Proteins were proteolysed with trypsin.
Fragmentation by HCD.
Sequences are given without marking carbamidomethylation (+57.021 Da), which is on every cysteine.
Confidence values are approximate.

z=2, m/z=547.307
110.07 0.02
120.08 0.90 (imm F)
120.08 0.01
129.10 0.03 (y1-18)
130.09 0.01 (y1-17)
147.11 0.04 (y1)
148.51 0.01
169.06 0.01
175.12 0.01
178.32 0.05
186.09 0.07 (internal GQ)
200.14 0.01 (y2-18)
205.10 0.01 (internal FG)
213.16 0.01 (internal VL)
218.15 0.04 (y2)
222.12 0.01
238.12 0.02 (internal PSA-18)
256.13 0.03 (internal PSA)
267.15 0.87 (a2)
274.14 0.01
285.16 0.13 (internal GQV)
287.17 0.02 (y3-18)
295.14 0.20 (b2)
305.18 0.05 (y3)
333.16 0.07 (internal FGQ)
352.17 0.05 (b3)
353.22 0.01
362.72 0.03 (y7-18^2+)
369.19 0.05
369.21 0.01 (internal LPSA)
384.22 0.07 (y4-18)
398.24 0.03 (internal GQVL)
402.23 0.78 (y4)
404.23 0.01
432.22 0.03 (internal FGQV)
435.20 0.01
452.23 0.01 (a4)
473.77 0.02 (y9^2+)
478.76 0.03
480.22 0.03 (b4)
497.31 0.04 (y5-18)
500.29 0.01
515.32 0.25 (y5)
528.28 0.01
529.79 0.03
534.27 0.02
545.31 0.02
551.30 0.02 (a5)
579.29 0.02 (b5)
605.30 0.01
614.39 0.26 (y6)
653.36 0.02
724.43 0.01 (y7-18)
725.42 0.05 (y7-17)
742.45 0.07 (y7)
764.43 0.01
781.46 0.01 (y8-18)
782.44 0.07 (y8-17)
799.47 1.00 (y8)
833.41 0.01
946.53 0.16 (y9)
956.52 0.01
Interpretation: FFGQVLPSAK
Chance of being right: 99%
Not ruled out: none in contention
Chemical formula: C53H80N12O13
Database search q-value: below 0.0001